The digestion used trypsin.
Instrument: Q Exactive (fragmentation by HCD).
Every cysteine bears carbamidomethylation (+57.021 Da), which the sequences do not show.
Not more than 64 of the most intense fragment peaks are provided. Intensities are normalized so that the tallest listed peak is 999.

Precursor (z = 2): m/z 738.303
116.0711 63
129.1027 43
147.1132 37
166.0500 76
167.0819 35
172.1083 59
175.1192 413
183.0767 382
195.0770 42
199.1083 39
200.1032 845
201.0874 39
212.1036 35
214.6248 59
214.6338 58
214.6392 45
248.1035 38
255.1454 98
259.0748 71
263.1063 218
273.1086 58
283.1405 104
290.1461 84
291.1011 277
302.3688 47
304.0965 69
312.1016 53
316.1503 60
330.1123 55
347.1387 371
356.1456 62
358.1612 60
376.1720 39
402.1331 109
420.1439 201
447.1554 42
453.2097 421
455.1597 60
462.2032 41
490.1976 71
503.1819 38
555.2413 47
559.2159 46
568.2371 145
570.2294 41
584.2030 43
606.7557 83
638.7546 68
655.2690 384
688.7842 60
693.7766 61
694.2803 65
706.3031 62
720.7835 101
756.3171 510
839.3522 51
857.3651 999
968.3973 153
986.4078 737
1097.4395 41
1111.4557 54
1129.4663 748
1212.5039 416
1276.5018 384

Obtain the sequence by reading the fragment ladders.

The neutral mass calculated from the precursor m/z 738.303 and charge 2+ is 1474.591 Da.

y series, reading in from the C-terminus, initial value water plus a proton (19.018):
y1 175.1192: +156.1014 = R
y2 290.1461: +115.0269 = D
y3 453.2097: +163.0636 = Y
y4 568.2371: +115.0274 = D
y5 655.2690: +87.0319 = S
y6 756.3171: +101.0481 = T
y7 857.3651: +101.0480 = T
y8 986.4078: +129.0427 = E
y9 1129.4663: +143.0585 = E(+14.02)
y10 1276.5018: +147.0355 = M(+15.99)
Last y ion to whole peptide (MH+): 199.10 = possibly A + Q (order not shown)

b ladder, starting at 1.007 for a proton, read from the N-terminus:
b2 200.1032: +199.0959 = possibly A + Q (order not shown)
b3 347.1387: +147.0355 = M(+15.99)
b4 490.1976: +143.0589 = E(+14.02)

The steps fix (199.0959 Da)M(ox)E(me)ETTSDYDR, where a mass stands for residues that they leave open.

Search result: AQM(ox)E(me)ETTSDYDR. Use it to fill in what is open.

AQ weighs 199.096, for the gap of 199.0959.
Its calculated mass is 1474.588 Da, and the precursor gives 1474.591.

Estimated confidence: 0.90
Identified fragments: 175.1192 y1 +R; 290.1461 y2 +D; 453.2097 y3 +Y; 568.2371 y4 +D; 655.2690 y5 +S; 756.3171 y6 +T; 857.3651 y7 +T; 986.4078 y8 +E; 1129.4663 y9 +E(me); 1276.5018 y10 +M(ox); 638.7546 y10(2+); 200.1032 b2 +AQ; 347.1387 b3 +M(ox); 490.1976 b4 +E(me); 839.3522 y7-H2O; 968.3973 y8-H2O; 1111.4557 y9-H2O; 1212.5039 y10-CH4SO; 606.7557 y10-CH4SO(2+); 693.7766 y11-H2O(2+); 183.0767 b2-NH3; 283.1405 b3-CH4SO; 330.1123 b3-NH3; 555.2413 b5-CH4SO; 172.1083 a2; 462.2032 a4; 706.3031 p-CH4SO(2+); 263.1063 internal M(ox)E(me)-CO; 273.1086 internal E(me)E; 291.1011 internal M(ox)E(me); 402.1331 internal M(ox)E(me)E-H2O; 420.1439 internal M(ox)E(me)E; 694.2803 y11-H2O(2+)+i